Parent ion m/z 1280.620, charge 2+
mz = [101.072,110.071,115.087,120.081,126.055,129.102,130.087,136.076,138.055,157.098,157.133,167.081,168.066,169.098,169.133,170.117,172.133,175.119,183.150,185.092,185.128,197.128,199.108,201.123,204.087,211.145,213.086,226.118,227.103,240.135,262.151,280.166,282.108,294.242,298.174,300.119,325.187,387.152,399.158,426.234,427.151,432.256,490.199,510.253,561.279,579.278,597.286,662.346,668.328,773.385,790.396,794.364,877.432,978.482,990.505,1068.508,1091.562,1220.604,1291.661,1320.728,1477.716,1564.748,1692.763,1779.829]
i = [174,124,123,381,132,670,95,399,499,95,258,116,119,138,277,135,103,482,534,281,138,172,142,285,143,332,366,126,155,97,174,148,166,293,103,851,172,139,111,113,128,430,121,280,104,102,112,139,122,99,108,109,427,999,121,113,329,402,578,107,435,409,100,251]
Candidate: AISPDSPISQSWAEITSQTEGLSR (prob. 90%)
Elemental formula: C109H174N30O41
Monoisotopic mass: 2559.2453 Da
Bond coverage: 15 of 23
From protein: Tyrosine-protein kinase Fes/Fps (FES, P07332)
Protein positions: 62-85
Taxon: Homo sapiens
Precursor neutral mass: 2559.225 Da
Peak labels: 101.072 -> immonium Q | 157.133 -> a2 | 175.119 -> y1 | 185.128 -> b2 | 262.151 -> y2 | 280.166 -> internal-ISP-H2O | 282.108 -> internal-SPD-H2O | 298.174 -> internal-ISP | 300.119 -> internal-SPD | 387.152 -> internal-SPDS | 426.234 -> internal-PISQ | 432.256 -> y4 | 510.253 -> internal-PDSPI | 597.286 -> internal-PDSPIS | 662.346 -> y6 | 668.328 -> b7 | 773.385 -> y7-NH3 | 790.396 -> y7 | 877.432 -> y8 | 978.482 -> y9 | 1091.562 -> y10 | 1220.604 -> y11 | 1291.661 -> y12 | 1477.716 -> y13 | 1564.748 -> y14 | 1779.829 -> y16

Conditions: organism=Homo sapiens. Recorded for this sample: material: peripheral blood mononuclear cells; treatment: inflammatory stimulation; extract: nuclear proteins; method: Q Exactive LC-MS/MS. Proteolytic enzyme: trypsin. These are HCD spectra.